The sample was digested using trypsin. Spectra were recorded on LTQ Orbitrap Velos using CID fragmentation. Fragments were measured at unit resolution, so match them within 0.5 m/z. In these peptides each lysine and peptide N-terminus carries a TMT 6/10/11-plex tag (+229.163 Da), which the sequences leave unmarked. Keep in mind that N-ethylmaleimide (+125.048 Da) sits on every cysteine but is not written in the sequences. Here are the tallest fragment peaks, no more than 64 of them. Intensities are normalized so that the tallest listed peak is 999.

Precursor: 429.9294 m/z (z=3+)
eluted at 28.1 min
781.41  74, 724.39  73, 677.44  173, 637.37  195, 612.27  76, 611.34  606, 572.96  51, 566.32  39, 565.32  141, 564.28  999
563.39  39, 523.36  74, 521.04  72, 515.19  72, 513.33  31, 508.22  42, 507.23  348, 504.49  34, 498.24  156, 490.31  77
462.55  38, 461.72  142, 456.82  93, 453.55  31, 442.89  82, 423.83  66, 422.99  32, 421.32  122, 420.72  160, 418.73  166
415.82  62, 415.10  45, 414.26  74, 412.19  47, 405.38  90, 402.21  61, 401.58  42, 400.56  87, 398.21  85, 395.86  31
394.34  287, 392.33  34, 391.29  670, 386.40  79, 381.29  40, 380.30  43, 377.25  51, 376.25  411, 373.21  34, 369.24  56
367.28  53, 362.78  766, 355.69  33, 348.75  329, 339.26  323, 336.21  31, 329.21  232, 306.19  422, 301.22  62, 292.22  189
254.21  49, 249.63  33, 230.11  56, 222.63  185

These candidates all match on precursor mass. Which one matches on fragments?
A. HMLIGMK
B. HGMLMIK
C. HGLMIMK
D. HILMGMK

Candidate A: HMLIGMK.

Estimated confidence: 0.99
Peak identities: y1 at 376.25; y2 at 507.23; y3 at 564.28; y4 at 677.44; y5^2+ at 395.86; y6^2+ at 461.72; b1 at 367.28; b2 at 498.24; b3 at 611.34; b3^2+ at 306.19; b4 at 724.39; b4^2+ at 362.78; b5 at 781.41; b5^2+ at 391.29; b6^2+ at 456.82; y2-NH3 at 490.31; y4^2+ or a1 at 339.26; y1 isotope at 377.25; y2 isotope at 508.22; y3 isotope at 565.32; b3 isotope at 612.27